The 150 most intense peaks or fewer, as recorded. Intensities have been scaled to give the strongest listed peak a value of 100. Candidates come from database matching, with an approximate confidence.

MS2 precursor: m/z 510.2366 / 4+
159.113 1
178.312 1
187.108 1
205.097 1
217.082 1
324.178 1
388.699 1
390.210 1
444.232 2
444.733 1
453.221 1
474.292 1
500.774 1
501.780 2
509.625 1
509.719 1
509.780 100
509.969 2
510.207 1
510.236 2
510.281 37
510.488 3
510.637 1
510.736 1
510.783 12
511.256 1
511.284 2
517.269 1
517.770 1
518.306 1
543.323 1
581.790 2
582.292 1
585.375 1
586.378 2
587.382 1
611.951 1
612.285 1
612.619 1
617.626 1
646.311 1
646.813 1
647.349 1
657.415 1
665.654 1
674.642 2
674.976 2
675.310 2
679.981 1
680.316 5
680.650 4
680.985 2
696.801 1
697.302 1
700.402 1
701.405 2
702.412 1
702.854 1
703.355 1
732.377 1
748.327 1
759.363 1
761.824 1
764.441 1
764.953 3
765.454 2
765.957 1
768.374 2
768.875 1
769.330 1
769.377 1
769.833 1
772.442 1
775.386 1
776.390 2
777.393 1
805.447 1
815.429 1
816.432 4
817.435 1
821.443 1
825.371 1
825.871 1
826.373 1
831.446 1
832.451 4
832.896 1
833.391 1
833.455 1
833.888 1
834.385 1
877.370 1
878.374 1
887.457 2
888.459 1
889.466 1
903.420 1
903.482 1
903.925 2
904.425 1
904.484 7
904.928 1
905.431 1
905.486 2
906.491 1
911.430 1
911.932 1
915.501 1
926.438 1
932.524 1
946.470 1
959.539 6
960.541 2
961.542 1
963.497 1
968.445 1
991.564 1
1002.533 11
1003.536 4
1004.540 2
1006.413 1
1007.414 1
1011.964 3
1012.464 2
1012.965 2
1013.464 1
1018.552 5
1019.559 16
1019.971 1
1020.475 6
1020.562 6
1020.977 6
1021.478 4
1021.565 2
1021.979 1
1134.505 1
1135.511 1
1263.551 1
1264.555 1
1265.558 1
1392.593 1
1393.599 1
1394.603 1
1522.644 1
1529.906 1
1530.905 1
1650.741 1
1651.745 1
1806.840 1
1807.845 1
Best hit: SERKEEEKEELMEWW
Confidence: confident, 99%
Other possibilities: -
PTMs: none; Calculated monoisotopic mass: 2036.9150 Da; Error: +1.1 ppm; Explained intensity: 16%; Cleavages seen: 13 of 14; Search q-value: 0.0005; Protein: Carboxypeptidase E (CPE, P16870); Species: Homo sapiens; Observed mass: 2036.917 Da; Order taken from the database: S1-E2
Fragment assignments: {"205.097": "y1", "217.082": "b2", "324.178": "c5²⁺", "388.699": "c6²⁺", "390.210": "c3", "453.221": "c7²⁺", "510.236": "precursor⁴⁺", "510.488": "precursor⁴⁺ M+1", "510.736": "precursor⁴⁺ M+2", "517.269": "c8²⁺", "517.770": "c8²⁺ M+1", "518.306": "c4", "581.790": "c9²⁺", "582.292": "c9²⁺ M+1", "611.951": "b14³⁺", "612.285": "b14³⁺ M+1", "612.619": "b14³⁺ M+2", "617.626": "c14³⁺", "646.311": "c10²⁺", "646.813": "c10²⁺ M+1", "647.349": "c5", "679.981": "precursor³⁺", "696.801": "z10²⁺", "697.302": "z10²⁺ M+1", "702.854": "c11²⁺", "703.355": "c11²⁺ M+1", "748.327": "z5", "759.363": "b6", "768.374": "c12²⁺", "768.875": "c12²⁺ M+1", "769.330": "y11²⁺", "769.377": "c12²⁺ M+2", "769.833": "y11²⁺ M+1", "775.386": "c6-H", "776.390": "c6", "777.393": "c6 M+1", "825.371": "z12²⁺", "825.871": "z12²⁺ M+1", "826.373": "z12²⁺ M+2", "832.896": "c13²⁺", "833.391": "c13²⁺ M+1", "833.888": "c13²⁺ M+2", "834.385": "c13²⁺ M+3", "877.370": "z6", "878.374": "z6+H", "903.420": "z13²⁺", "903.925": "z13²⁺ M+1", "904.425": "c7-H", "905.431": "c7-H M+1", "911.430": "y13²⁺", "911.932": "y13²⁺ M+1", "1007.414": "z7+H", "1134.505": "z8", "1135.511": "z8+H", "1263.551": "z9", "1264.555": "z9+H", "1265.558": "z9+H M+1", "1392.593": "z10", "1393.599": "z10+H", "1394.603": "z10+H M+1", "1522.644": "z11+H", "1650.741": "z12+H", "1651.745": "z12+H M+1", "1806.840": "z13+H", "1807.845": "z13+H M+1"}

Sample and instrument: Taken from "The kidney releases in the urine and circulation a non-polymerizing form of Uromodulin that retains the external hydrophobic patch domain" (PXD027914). Sample from Homo sapiens. Sample details: method: Orbitrap Fusion Lumos, chymotrypsin digest, EThcD. Digestion enzyme: chymotrypsin. Fragment ions were generated by EThcD.